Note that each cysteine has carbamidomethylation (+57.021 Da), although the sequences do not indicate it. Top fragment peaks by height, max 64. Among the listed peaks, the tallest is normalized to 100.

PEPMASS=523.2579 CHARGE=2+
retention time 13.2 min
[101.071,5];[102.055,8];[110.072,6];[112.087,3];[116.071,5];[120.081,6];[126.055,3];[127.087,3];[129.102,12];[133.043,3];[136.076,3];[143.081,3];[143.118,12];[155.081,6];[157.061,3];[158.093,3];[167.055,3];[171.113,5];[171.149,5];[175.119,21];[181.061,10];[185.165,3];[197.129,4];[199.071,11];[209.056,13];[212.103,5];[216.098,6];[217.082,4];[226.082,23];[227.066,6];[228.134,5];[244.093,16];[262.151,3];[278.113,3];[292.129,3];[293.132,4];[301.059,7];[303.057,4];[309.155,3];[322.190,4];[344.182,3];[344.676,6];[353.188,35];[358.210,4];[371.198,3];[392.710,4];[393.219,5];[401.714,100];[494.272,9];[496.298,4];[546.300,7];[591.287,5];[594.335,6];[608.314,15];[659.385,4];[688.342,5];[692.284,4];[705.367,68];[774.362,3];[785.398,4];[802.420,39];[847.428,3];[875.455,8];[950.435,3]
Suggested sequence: ENPPNTAFR
Estimated confidence: 0.99
Not ruled out: -
PTMs: none
Formula: C45H68N14O15
Calculated monoisotopic mass: 1044.4989 Da
Intensity explained: 66%
Cleavages seen: 6 of 8
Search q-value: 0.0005
Source protein: Parkin-co-regulated gene product (PACRG, B1B601)
Protein positions: 114-122
Taxon: Chlamydomonas reinhardtii
Residues whose order the peaks leave open: E1-N2, T6-A7
What each peak is: {"a1+": 102.055, "immonium R-NH3": 112.087, "immonium F": 120.081, "y1-NH3+": 158.093, "y1+": 175.119, "internal NP": 212.103, "a2+": 216.098, "b2-H2O+": 226.082, "b2-NH3+": 227.066, "b2+": 244.093, "internal NPP": 309.155, "y2+": 322.190, "y6-H2O++": 344.182, "y6-NH3++": 344.676, "y6++": 353.188, "y7-H2O++": 392.710, "y7++": 401.714, "y4+": 494.272, "y5-NH3+": 591.287, "y5+": 608.314, "y6-NH3+": 688.342, "y6+": 705.367, "y7-NH3+": 785.398, "y7+": 802.420}

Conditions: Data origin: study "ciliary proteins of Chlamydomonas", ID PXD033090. Sampled organism(s): Chlamydomonas reinhardtii. Sample conditions: strain: 21gr (CC-1690, mt+); genotype: wild type; material: cilia. The digesting enzyme was trypsin. The instrument was Q Exactive HF, and the fragmentation method was HCD.